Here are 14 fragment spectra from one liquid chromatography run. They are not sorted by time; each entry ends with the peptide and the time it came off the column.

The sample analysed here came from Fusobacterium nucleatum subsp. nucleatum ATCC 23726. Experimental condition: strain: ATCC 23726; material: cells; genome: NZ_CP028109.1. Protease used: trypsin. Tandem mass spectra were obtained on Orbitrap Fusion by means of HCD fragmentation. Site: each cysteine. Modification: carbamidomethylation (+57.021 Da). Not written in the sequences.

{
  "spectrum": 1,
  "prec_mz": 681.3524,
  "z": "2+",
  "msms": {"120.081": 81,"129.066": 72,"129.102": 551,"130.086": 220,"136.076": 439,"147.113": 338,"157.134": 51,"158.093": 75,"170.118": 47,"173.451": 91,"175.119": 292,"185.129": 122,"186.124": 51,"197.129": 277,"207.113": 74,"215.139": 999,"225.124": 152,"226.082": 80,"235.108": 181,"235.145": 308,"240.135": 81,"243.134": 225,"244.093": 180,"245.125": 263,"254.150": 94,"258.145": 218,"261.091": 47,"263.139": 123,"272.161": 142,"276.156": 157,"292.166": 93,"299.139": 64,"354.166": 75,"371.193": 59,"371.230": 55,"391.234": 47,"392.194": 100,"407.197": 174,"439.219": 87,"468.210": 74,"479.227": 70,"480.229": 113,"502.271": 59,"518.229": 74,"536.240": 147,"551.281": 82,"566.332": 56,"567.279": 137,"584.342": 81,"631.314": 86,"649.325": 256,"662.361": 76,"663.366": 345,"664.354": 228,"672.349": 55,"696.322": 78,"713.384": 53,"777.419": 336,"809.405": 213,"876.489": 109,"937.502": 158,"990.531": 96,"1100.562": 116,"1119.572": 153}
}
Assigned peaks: 147.11 y1 +K | 276.16 y2 +E | 407.20 y3 +M | 536.24 y4 +E | 649.33 y5 +L | 777.42 y6 +K | 876.49 y7 +V | 990.53 y8 +N | 1119.57 y9 +E | 243.13 b2 +EI | 713.38 b6 | 129.10 y1-18 | 130.09 y1-17 | 258.15 y2-18 | 518.23 y4-18 | 631.31 y5-18 | 551.28 y9-18^2+ | 225.12 b2-18 | 354.17 b3-18 | 468.21 b4-18 | 567.28 b5-18 | 937.50 b8-18 | 215.14 a2 | 672.35 prec-18^2+ | 226.08 EN-18 internal | 244.09 EN internal | 261.09 EM internal | 371.23 KLE internal | 502.27 KLEM internal
Match: EIENVKLEMEK
Probability correct: 99%
Other possibilities: none found
Retention time: 59.6 min

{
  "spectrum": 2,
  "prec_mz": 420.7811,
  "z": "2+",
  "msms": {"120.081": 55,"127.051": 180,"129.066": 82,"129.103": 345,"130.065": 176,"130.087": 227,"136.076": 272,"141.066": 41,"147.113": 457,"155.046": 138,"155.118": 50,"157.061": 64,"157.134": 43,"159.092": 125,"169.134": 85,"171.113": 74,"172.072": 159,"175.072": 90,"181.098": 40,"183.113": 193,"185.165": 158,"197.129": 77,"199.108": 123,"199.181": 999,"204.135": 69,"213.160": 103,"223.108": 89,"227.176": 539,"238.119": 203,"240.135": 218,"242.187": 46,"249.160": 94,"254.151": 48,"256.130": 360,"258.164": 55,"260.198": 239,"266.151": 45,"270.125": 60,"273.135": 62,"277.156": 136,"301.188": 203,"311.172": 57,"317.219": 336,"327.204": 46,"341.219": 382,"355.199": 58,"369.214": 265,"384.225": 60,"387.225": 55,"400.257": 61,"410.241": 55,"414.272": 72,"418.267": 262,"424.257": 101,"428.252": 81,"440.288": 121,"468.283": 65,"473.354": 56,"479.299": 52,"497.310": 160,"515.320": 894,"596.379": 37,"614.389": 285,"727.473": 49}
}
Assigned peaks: 147.11 y1 +K | 260.20 y2 +L | 317.22 y3 +G | 418.27 y4 +T | 515.32 y5 +P | 258.16 y5^2+ | 614.39 y6 +V | 727.47 y7 +L | 227.18 b2 +IL | 129.10 y1-18 | 130.09 y1-17 | 242.19 y2-18 | 400.26 y4-18 | 497.31 y5-18 | 249.16 y5-18^2+ | 596.38 y6-18 | 199.18 a2 | 169.13 VP-28 internal | 171.11 GL internal | 181.10 PT-18 internal | 185.17 LV-28 internal | 197.13 VP internal | 199.11 PT internal | 213.16 LV internal | 238.12 PTG-18 internal | 256.13 PTG internal | 355.20 VPTG internal | 369.21 PTGL internal
Match: ILVPTGLK
Probability correct: 99%
Other possibilities: none found
Retention time: 71.3 min

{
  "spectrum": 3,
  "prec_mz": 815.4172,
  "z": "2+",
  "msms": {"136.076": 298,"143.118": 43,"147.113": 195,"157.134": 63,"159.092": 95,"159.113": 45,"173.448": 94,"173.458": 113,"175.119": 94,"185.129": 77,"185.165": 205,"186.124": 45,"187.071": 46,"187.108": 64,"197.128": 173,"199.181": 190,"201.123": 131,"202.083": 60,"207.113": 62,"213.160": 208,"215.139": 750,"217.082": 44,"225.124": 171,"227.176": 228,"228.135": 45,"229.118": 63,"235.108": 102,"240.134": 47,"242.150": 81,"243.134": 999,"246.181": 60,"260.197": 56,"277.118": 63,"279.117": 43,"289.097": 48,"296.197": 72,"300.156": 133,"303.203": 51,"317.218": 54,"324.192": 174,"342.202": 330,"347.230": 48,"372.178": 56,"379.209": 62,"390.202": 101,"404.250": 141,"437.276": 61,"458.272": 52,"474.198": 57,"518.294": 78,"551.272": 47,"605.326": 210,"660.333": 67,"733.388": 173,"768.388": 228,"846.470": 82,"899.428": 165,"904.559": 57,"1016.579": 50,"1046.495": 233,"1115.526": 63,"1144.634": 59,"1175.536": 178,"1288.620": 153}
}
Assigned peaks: 147.11 y1 +K | 246.18 y2 +V | 317.22 y3 +A | 404.25 y4 +S | 518.29 y5 +N | 605.33 y6 +S | 768.39 y7 +Y | 899.43 y8 +M | 1046.50 y9 +F | 1175.54 y10 +E | 1288.62 y11 +L | 243.13 b2 +EL | 342.20 b3 +V | 225.12 b2-18 | 324.19 b3-18 | 437.28 b4-18 | 215.14 a2 | 185.17 LV-28 internal | 202.08 SN internal | 213.16 LV internal | 277.12 EF internal | 279.12 FM internal | 390.20 LEF internal | 136.08 imm(Y)
Match: ELVLEFMYSNSAVK
Probability correct: 99%
Other possibilities: none found
Retention time: 110.0 min

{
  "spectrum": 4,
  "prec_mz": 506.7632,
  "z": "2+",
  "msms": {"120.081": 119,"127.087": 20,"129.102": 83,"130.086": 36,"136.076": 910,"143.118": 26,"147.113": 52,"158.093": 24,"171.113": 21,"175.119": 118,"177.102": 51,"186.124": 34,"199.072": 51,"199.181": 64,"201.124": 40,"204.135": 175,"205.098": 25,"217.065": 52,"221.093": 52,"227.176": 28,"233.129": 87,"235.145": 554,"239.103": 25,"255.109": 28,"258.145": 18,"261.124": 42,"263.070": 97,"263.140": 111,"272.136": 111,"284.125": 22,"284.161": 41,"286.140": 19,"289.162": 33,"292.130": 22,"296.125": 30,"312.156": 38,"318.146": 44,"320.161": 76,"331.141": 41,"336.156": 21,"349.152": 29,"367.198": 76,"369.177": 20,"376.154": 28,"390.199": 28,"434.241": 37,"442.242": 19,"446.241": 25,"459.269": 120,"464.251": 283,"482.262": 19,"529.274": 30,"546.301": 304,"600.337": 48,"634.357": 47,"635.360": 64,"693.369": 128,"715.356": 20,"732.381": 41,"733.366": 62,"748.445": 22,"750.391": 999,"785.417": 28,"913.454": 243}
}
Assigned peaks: 175.12 y1 +R | 289.16 y2 +N | 459.27 y4 +GI | 546.30 y5 +S | 693.37 y6 +F | 750.39 y7 +G | 913.45 y8 +Y | 263.14 b2 +VY | 320.16 b3 +G | 158.09 y1-17 | 272.14 y2-17 | 442.24 y4-17 | 529.27 y5-17 | 732.38 y7-18 | 733.37 y7-17 | 235.15 a2 | 143.12 GI-28 internal | 171.11 GI internal | 177.10 GF-28 internal | 205.10 GF internal | 221.09 YG internal | 258.15 SGI internal | 292.13 GFS internal | 349.15 GFSG internal | 120.08 imm(F) | 136.08 imm(Y)
Match: VYGFSGINR
Probability correct: 99%
Other possibilities: none found
Probably mixed in: M(+15.99)DLGLPYGK, 2+, precursor 505.25. Ions: 147.11 y1 | 204.14 y2 | 263.07 b2 | 367.20 y3 | 376.15 b3 | 464.25 y4 | 634.36 y6
Retention time: 67.5 min

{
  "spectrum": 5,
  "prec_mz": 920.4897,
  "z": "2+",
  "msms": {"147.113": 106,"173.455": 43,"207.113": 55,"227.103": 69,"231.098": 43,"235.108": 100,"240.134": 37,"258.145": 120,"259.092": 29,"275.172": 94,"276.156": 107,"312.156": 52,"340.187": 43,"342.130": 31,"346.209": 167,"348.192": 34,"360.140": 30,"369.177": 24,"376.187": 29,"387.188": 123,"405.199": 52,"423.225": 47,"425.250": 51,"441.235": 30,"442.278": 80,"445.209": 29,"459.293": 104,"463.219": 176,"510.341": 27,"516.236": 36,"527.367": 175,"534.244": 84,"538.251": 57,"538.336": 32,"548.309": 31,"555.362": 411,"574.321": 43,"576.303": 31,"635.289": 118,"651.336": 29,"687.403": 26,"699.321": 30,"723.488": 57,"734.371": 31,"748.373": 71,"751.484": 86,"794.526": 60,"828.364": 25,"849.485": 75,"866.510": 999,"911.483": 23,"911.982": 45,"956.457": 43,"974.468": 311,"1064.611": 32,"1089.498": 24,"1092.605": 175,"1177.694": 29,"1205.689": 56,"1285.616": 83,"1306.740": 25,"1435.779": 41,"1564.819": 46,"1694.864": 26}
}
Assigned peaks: 147.11 y1 +K | 276.16 y2 +E | 405.20 y3 +E | 534.24 y4 +E | 635.29 y5 +T | 748.37 y6 +L | 974.47 y8 +PE | 1089.50 y9 +D | 1285.62 y11 +PV | 442.28 b4 | 555.36 b5 +I | 751.48 b7 +PV | 866.51 b8 +D | 1092.61 b10 +PE | 1205.69 b11 +L | 1306.74 b12 +T | 1435.78 b13 +E | 1564.82 b14 +E | 258.15 y2-18 | 387.19 y3-18 | 956.46 y8-18 | 425.25 b4-17 | 538.34 b5-17 | 849.49 b8-17 | 527.37 a5 | 723.49 a7 | 1064.61 a10 | 1177.69 a11 | 911.48 prec-18^2+ | 911.98 prec-17^2+ | 227.10 PE internal | 231.10 TE internal | 259.09 EE internal | 312.16 PVD internal | 340.19 PEL internal | 342.13 DPE internal | 360.14 TEE internal | 441.24 PELT internal | 538.25 PVDPE internal | 651.34 PVDPEL internal | 699.32 PELTEE internal
Match: RTLAIPVDPELTEEEK
Probability correct: 99%
Other possibilities: none found
Retention time: 80.4 min

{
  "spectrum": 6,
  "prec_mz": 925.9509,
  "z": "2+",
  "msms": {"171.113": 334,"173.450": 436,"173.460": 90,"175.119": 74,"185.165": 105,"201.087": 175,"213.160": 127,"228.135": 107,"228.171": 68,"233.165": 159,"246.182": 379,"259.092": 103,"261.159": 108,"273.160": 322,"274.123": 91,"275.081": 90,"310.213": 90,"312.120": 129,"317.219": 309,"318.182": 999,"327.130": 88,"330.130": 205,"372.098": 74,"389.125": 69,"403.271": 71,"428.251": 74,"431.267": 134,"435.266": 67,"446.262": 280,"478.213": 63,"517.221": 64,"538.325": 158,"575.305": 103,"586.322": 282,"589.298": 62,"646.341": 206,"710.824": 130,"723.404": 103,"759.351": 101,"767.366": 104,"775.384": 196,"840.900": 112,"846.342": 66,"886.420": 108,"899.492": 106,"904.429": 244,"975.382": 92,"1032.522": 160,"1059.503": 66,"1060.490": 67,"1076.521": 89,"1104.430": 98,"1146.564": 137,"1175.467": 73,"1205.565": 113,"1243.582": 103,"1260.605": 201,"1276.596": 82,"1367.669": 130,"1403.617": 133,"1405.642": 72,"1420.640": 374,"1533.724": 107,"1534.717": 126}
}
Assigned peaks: 246.18 y2 +VK | 317.22 y3 +A | 446.26 y4 +E | 575.31 y5 +E | 646.34 y6 +A | 775.38 y7 +E | 904.43 y8 +E | 1032.52 y9 +K | 1146.56 y10 +N | 1260.61 y11 +N | 1420.64 y12 +C | 710.82 y12^2+ | 1533.72 y13 +L | 767.37 y13^2+ | 840.90 y14^2+ +F | 171.11 b2 +GL | 318.18 b3 +F | 431.27 b4 +L | 1076.52 b9 | 1205.57 b10 +E | 1276.60 b11 +A | 1405.64 b12 +E | 228.17 y2-18 | 428.25 y4-18 | 886.42 y8-18 | 1243.58 y11-17 | 1403.62 y12-17 | 1059.50 b9-17 | 403.27 a4 | 201.09 EA internal | 233.17 LF-28 internal | 259.09 EE internal | 261.16 LF internal | 274.12 LC internal | 275.08 CN internal | 312.12 EEA-18 internal | 330.13 EEA internal | 389.13 CNN internal | 517.22 CNNK internal | 1534.72 y13 M+1
Match: GLFLCNNKEEAEEAVK
Probability correct: 99%
Other possibilities: none found
Retention time: 66.8 min

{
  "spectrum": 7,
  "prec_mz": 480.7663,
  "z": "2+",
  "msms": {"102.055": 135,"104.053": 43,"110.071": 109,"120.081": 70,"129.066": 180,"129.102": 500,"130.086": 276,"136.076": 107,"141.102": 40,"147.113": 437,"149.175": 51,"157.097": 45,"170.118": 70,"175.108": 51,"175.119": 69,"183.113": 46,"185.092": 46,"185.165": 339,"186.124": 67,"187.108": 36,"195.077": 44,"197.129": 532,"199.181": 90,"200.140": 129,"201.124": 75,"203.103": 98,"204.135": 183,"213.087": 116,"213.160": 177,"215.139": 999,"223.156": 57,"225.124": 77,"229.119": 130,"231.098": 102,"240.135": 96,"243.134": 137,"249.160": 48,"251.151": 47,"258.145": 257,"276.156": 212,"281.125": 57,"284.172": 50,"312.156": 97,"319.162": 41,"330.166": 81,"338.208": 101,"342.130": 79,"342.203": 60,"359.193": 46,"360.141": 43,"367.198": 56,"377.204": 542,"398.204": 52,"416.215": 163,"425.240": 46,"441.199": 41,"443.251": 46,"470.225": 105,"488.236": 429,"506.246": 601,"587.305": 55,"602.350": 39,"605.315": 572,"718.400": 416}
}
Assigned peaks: 147.11 y1 +K | 276.16 y2 +E | 377.20 y3 +T | 506.25 y4 +E | 605.32 y5 +V | 718.40 y6 +L | 243.13 b2 +EI | 129.10 y1-18 | 130.09 y1-17 | 258.15 y2-18 | 359.19 y3-18 | 488.24 y4-18 | 587.31 y5-18 | 225.12 b2-18 | 338.21 b3-18 | 102.06 a1 | 215.14 a2 | 185.17 LV-28 internal | 201.12 VE-28 internal | 203.10 ET-28 internal | 213.09 ET-18 internal | 213.16 LV internal | 229.12 VE internal | 231.10 ET internal | 312.16 VET-18 internal | 330.17 VET internal | 342.13 ETE-18 internal | 342.20 LVE internal | 360.14 ETE internal | 443.25 LVET internal
Match: EILVETEK
Probability correct: 99%
Other possibilities: none found
Retention time: 48.6 min

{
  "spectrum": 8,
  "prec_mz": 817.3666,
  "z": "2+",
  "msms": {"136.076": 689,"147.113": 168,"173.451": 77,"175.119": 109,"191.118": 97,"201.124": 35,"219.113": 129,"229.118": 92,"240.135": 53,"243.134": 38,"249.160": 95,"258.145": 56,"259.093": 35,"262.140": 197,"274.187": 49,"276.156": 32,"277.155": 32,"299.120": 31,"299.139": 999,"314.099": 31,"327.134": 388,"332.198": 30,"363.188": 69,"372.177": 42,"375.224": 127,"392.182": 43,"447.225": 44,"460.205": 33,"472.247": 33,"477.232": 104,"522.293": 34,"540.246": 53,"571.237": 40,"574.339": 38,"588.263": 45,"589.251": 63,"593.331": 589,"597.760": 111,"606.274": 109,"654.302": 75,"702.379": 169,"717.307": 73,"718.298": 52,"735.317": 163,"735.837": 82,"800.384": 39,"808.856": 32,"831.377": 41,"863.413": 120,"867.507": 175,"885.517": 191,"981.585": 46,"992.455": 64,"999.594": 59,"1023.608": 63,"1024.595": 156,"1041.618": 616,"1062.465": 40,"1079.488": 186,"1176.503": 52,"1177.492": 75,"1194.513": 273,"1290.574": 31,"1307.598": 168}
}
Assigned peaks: 147.11 y1 +K | 276.16 y2 +E | 363.19 y3 +S | 477.23 y4 +N | 606.27 y5 +E | 735.32 y6 +E | 863.41 y7 +K | 992.46 y8 +E | 1079.49 y9 +S | 540.25 y9^2+ | 1194.51 y10 +D | 597.76 y10^2+ | 1307.60 y11 +I | 654.30 y11^2+ | 735.84 y12^2+ +Y | 327.13 b2 +YY | 258.15 y2-18 | 460.21 y4-17 | 588.26 y5-18 | 589.25 y5-17 | 717.31 y6-18 | 1062.47 y9-17 | 1176.50 y10-18 | 1177.49 y10-17 | 1290.57 y11-17 | 299.14 a2 | 808.86 prec-17^2+ | 201.12 ID-28 internal | 229.12 ID internal | 249.16 YI-28 internal | 259.09 EE internal | 277.16 YI internal | 392.18 YID internal | 136.08 imm(Y)
Match: YYIDSEKEENSEK
Probability correct: 99%
Other possibilities: none found
Retention time: 40.7 min

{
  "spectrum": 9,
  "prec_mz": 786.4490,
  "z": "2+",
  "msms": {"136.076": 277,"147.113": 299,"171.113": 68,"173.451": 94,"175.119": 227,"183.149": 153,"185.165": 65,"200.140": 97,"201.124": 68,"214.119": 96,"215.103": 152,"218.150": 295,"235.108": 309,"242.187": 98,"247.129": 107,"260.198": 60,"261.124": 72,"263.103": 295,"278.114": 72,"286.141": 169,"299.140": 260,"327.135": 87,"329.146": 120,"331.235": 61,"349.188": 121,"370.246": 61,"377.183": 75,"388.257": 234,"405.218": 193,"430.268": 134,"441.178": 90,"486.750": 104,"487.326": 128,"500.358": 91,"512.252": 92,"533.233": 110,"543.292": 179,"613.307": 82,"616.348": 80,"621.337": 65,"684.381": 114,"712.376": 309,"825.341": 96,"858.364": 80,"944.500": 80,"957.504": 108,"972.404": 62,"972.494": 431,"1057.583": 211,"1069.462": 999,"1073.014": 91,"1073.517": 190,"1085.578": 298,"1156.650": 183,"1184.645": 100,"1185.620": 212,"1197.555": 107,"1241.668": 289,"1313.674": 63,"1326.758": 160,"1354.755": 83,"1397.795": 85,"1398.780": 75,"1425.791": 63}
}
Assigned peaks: 147.11 y1 +K | 218.15 y2 +A | 331.24 y3 +L | 388.26 y4 +G | 487.33 y5 +V | 613.31 b6 | 712.38 b7 +V | 405.22 b8^2+ +P | 972.49 b9 +Y | 486.75 b9^2+ | 1085.58 b10 +I | 543.29 b10^2+ | 1184.65 b11 +V | 1241.67 b12 +G | 621.34 b12^2+ | 1354.76 b13 +L | 1425.79 b14 +A | 200.14 y2-18 | 201.12 y2-17 | 370.25 y4-18 | 1397.80 y14-18 | 1398.78 y14-17 | 684.38 a7 | 944.50 a9 | 1057.58 a10 | 1156.65 a11 | 1326.76 a13 | 136.08 imm(Y)
Match: RPGTSNVPYIVGLAK
Probability correct: 99%
Other possibilities: none found
Probably mixed in: DFIKPFYEGGEDR, 2+, precursor 786.87. Ions: 175.12 y1 | 263.10 b2 | 533.23 y5 | 825.34 y7 | 972.40 y8 | 1069.46 y9 | 1197.56 y10
Retention time: 79.2 min

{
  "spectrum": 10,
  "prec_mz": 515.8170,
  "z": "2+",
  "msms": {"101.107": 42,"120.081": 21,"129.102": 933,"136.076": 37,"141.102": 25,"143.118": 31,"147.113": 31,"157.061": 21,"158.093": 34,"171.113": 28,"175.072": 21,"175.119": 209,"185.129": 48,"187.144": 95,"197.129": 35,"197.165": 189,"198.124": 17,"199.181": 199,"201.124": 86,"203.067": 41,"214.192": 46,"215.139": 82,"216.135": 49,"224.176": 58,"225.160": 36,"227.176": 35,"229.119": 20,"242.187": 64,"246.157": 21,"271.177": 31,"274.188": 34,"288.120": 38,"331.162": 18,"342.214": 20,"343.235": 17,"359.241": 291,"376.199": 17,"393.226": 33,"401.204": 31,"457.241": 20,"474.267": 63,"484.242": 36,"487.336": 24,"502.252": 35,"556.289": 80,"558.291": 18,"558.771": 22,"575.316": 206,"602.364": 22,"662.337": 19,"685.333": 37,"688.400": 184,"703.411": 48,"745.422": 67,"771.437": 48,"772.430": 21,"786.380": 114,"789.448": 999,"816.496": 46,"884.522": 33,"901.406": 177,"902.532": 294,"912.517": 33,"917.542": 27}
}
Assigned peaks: 175.12 y1 +R | 359.24 y3 +AI | 474.27 y4 +D | 575.32 y5 +T | 688.40 y6 +L | 789.45 y7 +T | 902.53 y8 +I | 242.19 b2 +KI | 343.24 b3 +T | 158.09 y1-17 | 271.18 y2-17 | 342.21 y3-17 | 457.24 y4-17 | 558.29 y5-17 | 771.44 y7-18 | 884.52 y8-18 | 224.18 b2-18 | 225.16 b2-17 | 101.11 a1 | 214.19 a2 | 185.13 AI internal | 187.14 IT-28 internal | 197.13 IT-18 internal | 215.14 IT internal | 288.12 TDA internal | 401.20 LTDA internal
Match: KITLTDAIR
Probability correct: 99%
Other possibilities: none found
Probably mixed in: LISDSKDTEYFAR, 3+, precursor 515.59. Ions: 227.18 b2 | 246.16 y2 | 393.23 y3 | 556.29 y4 | 685.33 y5 | 786.38 y6 | 901.41 y7
Retention time: 60.8 min

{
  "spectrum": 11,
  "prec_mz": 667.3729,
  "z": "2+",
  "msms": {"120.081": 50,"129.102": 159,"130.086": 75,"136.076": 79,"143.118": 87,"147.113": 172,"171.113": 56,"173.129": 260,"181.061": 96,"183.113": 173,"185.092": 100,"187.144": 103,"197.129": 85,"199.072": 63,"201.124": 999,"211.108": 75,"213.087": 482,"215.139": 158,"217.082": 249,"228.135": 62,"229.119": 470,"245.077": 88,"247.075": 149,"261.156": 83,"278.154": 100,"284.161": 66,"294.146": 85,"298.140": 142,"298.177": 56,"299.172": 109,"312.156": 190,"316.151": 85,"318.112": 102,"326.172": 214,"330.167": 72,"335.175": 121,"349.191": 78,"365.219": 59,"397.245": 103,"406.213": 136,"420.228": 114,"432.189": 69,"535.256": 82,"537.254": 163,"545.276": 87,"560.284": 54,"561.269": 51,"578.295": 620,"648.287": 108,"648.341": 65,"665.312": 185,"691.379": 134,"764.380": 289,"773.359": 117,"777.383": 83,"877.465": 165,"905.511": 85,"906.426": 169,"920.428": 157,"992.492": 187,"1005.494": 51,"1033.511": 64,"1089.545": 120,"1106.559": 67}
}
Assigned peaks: 147.11 y1 +K | 261.16 y2 +N | 578.30 y5 +PGY | 691.38 y6 +L | 905.51 y8 +TL | 229.12 b2 +VE | 316.15 b3 +S | 129.10 y1-18 | 130.09 y1-17 | 561.27 y5-17 | 211.11 b2-18 | 298.14 b3-18 | 201.12 a2 | 312.16 ESI-18 internal | 330.17 ESI internal | 432.19 PGYN internal | 136.08 imm(Y)
Match: VESITLLPGYNK
Probability correct: 99%
Other possibilities: none found
Probably mixed in: DEPDIVQMAGMK, 2+, precursor 667.31. Ions: 245.08 b2 | 278.15 y2 | 335.18 y3 | 406.21 y4 | 537.25 y5 | 665.31 y6 | 764.38 y7 | 877.47 y8 | 992.49 y9 | 1089.55 y10
Retention time: 84.7 min

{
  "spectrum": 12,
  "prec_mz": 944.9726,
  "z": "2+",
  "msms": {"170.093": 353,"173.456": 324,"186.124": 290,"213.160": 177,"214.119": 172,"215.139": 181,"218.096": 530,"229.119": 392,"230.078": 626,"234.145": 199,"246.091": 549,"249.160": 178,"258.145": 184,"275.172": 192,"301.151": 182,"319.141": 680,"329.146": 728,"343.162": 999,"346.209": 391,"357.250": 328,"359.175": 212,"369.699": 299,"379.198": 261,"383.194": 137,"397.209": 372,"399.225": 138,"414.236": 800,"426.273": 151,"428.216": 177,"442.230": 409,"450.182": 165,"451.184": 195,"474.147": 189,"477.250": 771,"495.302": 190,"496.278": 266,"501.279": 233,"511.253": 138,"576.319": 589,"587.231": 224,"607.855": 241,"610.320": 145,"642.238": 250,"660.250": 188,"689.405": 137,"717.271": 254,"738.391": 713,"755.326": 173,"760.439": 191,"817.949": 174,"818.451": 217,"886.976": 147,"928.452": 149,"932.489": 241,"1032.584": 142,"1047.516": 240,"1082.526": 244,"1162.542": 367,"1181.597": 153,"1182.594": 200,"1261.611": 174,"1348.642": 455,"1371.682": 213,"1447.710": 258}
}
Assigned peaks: 275.17 y2 +QK | 346.21 y3 +A | 477.25 y4 +M | 576.32 y5 +V | 689.41 y6 +I | 760.44 y7 +A | 932.49 y9 +GD | 1047.52 y10 +D | 1162.54 y11 +D | 1261.61 y12 +V | 1348.64 y13 +S | 1447.71 y14 +V | 229.12 b2 +LD | 343.16 b3 +N | 442.23 b4 +V | 258.15 y2-17 | 610.32 b6-18 | 414.24 a4 | 329.15 DNV internal | 399.23 DAIV internal | 428.22 DNVV internal
Match: LDNVVSVDDGDAIVMAQK
Probability correct: 99%
Other possibilities: none found
Retention time: 83.6 min

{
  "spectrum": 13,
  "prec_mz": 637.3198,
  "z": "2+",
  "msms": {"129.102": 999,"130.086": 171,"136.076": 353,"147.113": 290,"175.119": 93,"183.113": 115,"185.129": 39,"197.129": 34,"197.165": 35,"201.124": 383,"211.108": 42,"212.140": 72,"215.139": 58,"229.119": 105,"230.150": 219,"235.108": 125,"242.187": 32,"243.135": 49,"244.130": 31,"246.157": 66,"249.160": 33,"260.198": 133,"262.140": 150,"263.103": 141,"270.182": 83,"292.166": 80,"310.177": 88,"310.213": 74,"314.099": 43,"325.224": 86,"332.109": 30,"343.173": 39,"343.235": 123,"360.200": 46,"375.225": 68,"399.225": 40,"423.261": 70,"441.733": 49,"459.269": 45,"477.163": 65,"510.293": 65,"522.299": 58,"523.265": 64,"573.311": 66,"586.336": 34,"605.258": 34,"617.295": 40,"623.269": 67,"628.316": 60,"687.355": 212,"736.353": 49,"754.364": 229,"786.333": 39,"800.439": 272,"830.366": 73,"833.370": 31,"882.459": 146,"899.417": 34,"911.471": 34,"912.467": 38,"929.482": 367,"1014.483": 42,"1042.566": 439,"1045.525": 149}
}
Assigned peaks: 147.11 y1 +K | 260.20 y2 +L | 423.26 y3 +Y | 510.29 y4 +S | 754.36 y6 +DE | 882.46 y7 +K | 441.73 y7^2+ | 1045.53 y8 +Y | 523.27 y8^2+ | 229.12 b2 +EV | 129.10 y1-18 | 130.09 y1-17 | 242.19 y2-18 | 736.35 y6-18 | 211.11 b2-18 | 617.30 b5-18 | 833.37 b7-18 | 201.12 a2 | 628.32 prec-18^2+ | 314.10 DES-18 internal | 332.11 DES internal | 136.08 imm(Y)
Match: EVYKDESYLK
Probability correct: 99%
Other possibilities: none found
Retention time: 49.0 min

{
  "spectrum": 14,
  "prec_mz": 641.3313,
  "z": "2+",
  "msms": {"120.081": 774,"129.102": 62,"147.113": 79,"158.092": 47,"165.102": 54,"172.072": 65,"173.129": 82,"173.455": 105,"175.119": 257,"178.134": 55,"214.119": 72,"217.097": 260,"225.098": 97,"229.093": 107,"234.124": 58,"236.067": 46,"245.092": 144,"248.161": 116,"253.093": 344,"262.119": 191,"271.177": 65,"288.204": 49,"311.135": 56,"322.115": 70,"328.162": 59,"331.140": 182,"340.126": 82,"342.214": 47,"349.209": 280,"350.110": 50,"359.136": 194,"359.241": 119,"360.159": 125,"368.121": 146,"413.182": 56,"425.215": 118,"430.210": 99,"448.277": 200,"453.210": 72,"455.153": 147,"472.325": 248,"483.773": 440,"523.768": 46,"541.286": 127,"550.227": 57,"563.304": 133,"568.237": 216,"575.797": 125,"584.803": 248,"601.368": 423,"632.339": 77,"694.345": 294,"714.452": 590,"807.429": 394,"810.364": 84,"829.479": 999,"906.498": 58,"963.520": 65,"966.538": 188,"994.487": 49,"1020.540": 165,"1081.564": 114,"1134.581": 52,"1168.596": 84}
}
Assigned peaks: 147.11 y1 +K | 248.16 y2 +T | 349.21 y3 +T | 448.28 y4 +V | 563.30 y5 +D | 694.35 y6 +M | 807.43 y7 +I | 906.50 y8 +V | 963.52 y9 +G | 1020.54 y10 +G | 1134.58 y11 +N | 262.12 b2 +FN | 129.10 y1-18 | 245.09 b2-17 | 359.14 b4-17 | 234.12 a2 | 214.12 GGV internal | 229.09 NGG internal | 328.16 NGGV internal | 360.16 IMD internal | 120.08 imm(F)
Match: FNGGVIMDVTTK
Probability correct: 99%
Other possibilities: none found
Probably mixed in: LSDHDIELALR, 2+, precursor 641.34. Ions: 175.12 y1 | 288.20 y2 | 359.24 y3 | 453.21 b4 | 472.33 y4 | 568.24 b5 | 601.37 y5 | 714.45 y6 | 810.36 b7 | 829.48 y7 | 966.54 y8 | 994.49 b9 | 1081.56 y9 | 1168.60 y10
Retention time: 78.8 min